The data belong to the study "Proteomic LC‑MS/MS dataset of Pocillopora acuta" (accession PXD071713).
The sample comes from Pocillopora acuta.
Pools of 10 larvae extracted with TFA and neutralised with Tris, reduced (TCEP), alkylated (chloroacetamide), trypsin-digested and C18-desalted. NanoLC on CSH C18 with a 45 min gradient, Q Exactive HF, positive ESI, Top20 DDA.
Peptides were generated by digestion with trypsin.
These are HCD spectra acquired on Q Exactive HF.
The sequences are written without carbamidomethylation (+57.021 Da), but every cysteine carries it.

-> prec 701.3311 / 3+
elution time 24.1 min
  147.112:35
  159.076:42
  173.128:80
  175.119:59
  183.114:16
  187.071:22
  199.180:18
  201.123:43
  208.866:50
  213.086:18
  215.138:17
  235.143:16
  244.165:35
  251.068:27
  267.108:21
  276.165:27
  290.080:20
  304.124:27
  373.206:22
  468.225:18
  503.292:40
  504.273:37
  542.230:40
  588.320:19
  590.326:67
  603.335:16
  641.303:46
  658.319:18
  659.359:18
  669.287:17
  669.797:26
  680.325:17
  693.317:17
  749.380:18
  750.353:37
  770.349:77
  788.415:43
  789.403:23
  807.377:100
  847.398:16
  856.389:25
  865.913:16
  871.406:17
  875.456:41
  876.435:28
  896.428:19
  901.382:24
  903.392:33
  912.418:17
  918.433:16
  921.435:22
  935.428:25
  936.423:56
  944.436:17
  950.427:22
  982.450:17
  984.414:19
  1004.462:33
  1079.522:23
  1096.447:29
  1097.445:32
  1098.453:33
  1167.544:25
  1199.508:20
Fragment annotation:
147.112 y1
504.273 y4
603.335 y5
875.456 y8
1167.544 y10
807.377 y14++
588.320 b5
659.359 b6
788.415 b7
935.428 b8
468.225 b8++
Putative peptide: HHITVAEM(+15.99)YESNAVDLEK [confident, 99%]
Modifications: oxidation on M8; Calculated monoisotopic mass: 2100.9786 Da; Error: -3.4 ppm; Backbone bonds with an ion: 9 of 17; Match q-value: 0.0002; Observed mass: 2100.971 Da
Likely co-fragmented peptide: HEFQVEMTCEGCSGAVTR, charge 3, m/z 699.96; its peaks: y1 175.119, b2 267.108, y2 276.165, y5 503.292, y6 590.326, b5 641.303, y7 750.353, b6 770.349, b7 901.382, y9 936.423, y10 1096.447